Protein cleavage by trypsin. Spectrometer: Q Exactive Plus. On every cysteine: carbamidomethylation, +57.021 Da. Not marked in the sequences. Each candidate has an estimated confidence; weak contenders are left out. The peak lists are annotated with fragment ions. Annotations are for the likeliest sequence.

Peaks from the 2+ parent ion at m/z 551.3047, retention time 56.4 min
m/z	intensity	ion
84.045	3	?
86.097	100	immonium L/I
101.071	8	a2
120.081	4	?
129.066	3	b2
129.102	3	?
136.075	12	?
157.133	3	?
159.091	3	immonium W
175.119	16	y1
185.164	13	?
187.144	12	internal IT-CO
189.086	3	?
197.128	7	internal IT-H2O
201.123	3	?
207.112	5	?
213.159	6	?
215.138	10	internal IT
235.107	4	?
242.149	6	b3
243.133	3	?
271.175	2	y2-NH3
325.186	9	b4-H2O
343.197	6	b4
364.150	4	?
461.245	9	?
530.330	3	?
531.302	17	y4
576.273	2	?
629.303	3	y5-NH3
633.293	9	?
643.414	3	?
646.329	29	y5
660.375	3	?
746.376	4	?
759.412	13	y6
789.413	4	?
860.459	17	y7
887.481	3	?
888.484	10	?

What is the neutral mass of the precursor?
1100.595 Da, obtained as 2 × (m/z − 1.00728).

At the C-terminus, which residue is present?
Arginine, written R.

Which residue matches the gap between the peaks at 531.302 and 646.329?
Difference 115.027, in line with asparagine (N) with deamidation (residue mass 115.027).

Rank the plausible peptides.
GAITIN[Deamidated]GWLR, probability 99%

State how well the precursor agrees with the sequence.
Using the theoretical m/z of 551.3062, one obtains an error of -2.7 ppm.

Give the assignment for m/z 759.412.
That peak, m/z 759.412, is y6: the last 6 residues (INGWLR), charge 1+.

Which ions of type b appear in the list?
b2, b3 and b4.